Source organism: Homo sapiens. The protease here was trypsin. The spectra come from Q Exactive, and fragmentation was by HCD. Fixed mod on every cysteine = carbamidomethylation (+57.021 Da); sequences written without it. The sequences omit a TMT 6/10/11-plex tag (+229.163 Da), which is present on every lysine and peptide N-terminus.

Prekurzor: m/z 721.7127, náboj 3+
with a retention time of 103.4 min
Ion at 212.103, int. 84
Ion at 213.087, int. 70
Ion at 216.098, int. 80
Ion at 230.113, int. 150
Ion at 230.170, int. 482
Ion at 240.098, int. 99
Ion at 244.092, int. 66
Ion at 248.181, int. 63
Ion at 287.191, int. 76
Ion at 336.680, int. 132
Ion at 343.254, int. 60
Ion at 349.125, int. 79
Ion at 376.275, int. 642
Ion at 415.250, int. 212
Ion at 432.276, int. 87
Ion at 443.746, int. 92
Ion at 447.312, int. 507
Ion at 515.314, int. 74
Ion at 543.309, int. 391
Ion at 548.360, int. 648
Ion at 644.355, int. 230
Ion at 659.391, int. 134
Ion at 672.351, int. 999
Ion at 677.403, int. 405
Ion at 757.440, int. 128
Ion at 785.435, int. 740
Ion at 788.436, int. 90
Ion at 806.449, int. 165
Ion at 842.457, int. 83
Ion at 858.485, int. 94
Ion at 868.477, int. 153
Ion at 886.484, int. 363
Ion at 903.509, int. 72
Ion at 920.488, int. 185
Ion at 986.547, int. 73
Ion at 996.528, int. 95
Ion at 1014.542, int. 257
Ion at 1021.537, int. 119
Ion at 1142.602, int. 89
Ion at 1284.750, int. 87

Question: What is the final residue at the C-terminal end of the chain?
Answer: Residue: lysine (K).

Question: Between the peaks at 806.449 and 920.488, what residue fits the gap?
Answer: The difference is 114.039, which corresponds to asparagine (N), residue mass 114.043.

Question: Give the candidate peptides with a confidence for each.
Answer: GQQELTQQTNEETAK - 99%

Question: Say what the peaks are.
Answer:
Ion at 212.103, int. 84 int TQ-H2O
Ion at 213.087, int. 70 unassigned
Ion at 216.098, int. 80 int TN
Ion at 230.113, int. 150 int TQ
Ion at 230.170, int. 482 intact tag
Ion at 240.098, int. 99 unassigned
Ion at 244.092, int. 66 int NE
Ion at 248.181, int. 63 unassigned
Ion at 287.191, int. 76 b1
Ion at 336.680, int. 132 unassigned
Ion at 343.254, int. 60 unassigned
Ion at 349.125, int. 79 unassigned
Ion at 376.275, int. 642 y1
Ion at 415.250, int. 212 b2
Ion at 432.276, int. 87 unassigned
Ion at 443.746, int. 92 unassigned
Ion at 447.312, int. 507 y2
Ion at 515.314, int. 74 a3
Ion at 543.309, int. 391 b3
Ion at 548.360, int. 648 y3
Ion at 644.355, int. 230 a4
Ion at 659.391, int. 134 y4-H2O
Ion at 672.351, int. 999 b4
Ion at 677.403, int. 405 y4
Ion at 757.440, int. 128 a5
Ion at 785.435, int. 740 b5
Ion at 788.436, int. 90 y5-H2O
Ion at 806.449, int. 165 y5
Ion at 842.457, int. 83 unassigned
Ion at 858.485, int. 94 a6
Ion at 868.477, int. 153 b6-H2O
Ion at 886.484, int. 363 b6
Ion at 903.509, int. 72 unassigned
Ion at 920.488, int. 185 y6
Ion at 986.547, int. 73 a7
Ion at 996.528, int. 95 b7-H2O
Ion at 1014.542, int. 257 b7
Ion at 1021.537, int. 119 y7
Ion at 1142.602, int. 89 b8
Ion at 1284.750, int. 87 unassigned

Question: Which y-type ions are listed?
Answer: y1, y2, y3, y4, y5, y6 and y7.

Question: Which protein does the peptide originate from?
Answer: Cingulin-like protein 1 (CGNL1, Q0VF96), residues 542 to 556.

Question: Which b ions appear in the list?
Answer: b1, b2, b3, b4, b5, b6, b7 and b8.